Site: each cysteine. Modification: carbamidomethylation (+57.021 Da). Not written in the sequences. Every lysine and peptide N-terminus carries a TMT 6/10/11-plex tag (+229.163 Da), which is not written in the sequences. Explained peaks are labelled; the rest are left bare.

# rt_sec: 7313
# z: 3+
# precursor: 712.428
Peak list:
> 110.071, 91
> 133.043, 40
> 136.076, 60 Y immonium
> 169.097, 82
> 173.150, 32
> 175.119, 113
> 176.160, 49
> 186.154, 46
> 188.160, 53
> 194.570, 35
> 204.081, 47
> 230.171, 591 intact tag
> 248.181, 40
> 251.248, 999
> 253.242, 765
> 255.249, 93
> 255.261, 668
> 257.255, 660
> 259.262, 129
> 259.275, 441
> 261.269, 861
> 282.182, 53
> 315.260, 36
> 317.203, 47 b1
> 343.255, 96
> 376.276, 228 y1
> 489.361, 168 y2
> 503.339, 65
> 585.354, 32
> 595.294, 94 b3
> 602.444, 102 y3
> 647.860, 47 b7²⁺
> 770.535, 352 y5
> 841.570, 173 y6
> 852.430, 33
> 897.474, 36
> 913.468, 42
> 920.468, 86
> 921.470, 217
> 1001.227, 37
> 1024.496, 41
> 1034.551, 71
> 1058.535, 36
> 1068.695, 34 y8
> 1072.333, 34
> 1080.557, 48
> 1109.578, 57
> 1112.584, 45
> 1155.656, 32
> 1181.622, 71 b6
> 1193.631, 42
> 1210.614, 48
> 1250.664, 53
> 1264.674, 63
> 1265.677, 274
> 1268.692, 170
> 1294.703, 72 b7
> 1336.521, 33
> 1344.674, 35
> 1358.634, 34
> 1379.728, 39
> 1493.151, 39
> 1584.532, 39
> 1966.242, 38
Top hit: SYDKDNIAPAIIK
Certainty: near certain
Modified residues: only the fixed ones
Molecular formula: C89[13C]12H166N19[15N]3O27
Calculated monoisotopic mass: 2134.2606 Da
Matched intensity: 22%
Backbone bonds with an ion: 9 of 12
From protein: Dynein axonemal heavy chain 7 (MGAL_10B059751, A0A8B6GAC6)
Protein positions: 2049-2061
Taxon: Mytilus galloprovincialis
Precursor neutral mass: 2134.262 Da
Order taken from the database: Y2-D3, K4-D5, P9-A10

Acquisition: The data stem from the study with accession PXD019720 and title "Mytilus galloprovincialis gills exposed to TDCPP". Derived from Mytilus galloprovincialis. Recorded for this sample: run type: fraction series; material: gills; mixed conditions: control, solvent control (acetone) and TDCPP 10 µg/L at 7 and 28 days; extract: high pH reversed-phase peptide fraction; fraction: fraction 5. Proteins were digested with trypsin. Mass spectrometer: LTQ Orbitrap Elite.